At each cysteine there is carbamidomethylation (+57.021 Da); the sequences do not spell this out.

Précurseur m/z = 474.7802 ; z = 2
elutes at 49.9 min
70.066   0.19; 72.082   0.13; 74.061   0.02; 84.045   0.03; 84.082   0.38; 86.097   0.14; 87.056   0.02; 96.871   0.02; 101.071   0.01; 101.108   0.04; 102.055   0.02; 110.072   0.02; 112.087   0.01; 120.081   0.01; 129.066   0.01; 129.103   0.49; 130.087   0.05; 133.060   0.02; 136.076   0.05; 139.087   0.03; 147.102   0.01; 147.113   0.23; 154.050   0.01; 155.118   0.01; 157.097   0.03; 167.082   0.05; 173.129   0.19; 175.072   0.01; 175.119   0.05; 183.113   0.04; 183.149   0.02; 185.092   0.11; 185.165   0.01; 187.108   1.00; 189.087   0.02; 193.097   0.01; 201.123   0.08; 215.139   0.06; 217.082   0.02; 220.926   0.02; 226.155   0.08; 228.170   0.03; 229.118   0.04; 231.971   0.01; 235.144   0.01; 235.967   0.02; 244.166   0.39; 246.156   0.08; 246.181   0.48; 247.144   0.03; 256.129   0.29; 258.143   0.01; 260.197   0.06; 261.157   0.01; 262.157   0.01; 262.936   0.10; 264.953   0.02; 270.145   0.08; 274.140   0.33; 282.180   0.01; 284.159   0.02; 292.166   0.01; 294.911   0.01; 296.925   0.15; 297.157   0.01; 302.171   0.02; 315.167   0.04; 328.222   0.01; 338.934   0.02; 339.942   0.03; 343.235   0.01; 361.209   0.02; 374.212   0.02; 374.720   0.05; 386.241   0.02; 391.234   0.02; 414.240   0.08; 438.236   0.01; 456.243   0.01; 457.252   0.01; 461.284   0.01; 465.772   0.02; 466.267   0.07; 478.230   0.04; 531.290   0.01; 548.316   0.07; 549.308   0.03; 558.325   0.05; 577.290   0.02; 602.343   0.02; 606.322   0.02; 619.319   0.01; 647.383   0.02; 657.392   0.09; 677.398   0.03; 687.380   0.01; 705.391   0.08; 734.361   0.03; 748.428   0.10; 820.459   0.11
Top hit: KYVGSAVPK
Confidence: 99%
Could also be: -
Mods: none; Molecular formula: C44H73N11O12; Monoisotopic mass: 947.5440 Da; Precursor mass error: +1.9 ppm; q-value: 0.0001; Protein's organism: Saccharomyces cerevisiae
Explained peaks:
- 70.066: imm. P
- 72.082: imm. V
- 84.082: imm. K-NH3
- 101.108: a1
- 129.103: y1-H2O
- 130.087: y1-NH3
- 136.076: imm. Y
- 147.113: y1
- 226.155: y2-H2O
- 244.166: y2
- 258.143: int SAV
- 292.166: b2
- 315.167: int VGSA
- 343.235: y3
- 374.212: b3-NH3
- 391.234: b3
- 465.772: precursor-H2O^2+
- 466.267: precursor-NH3^2+
- 558.325: y6
- 606.322: b6
- 657.392: y7
- 677.398: a7
- 687.380: b7-H2O
- 705.391: b7
- 820.459: y8

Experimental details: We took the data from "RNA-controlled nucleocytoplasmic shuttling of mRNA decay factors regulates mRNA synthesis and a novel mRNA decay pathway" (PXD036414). The sample comes from Saccharomyces cerevisiae. Sample details: treatment: anti-FLAG pull-down (bait Xrn1-FLAG); extract: SDS-PAGE in-gel tryptic digest. Enzyme: trypsin. MS/MS on Q Exactive, fragmentation by HCD.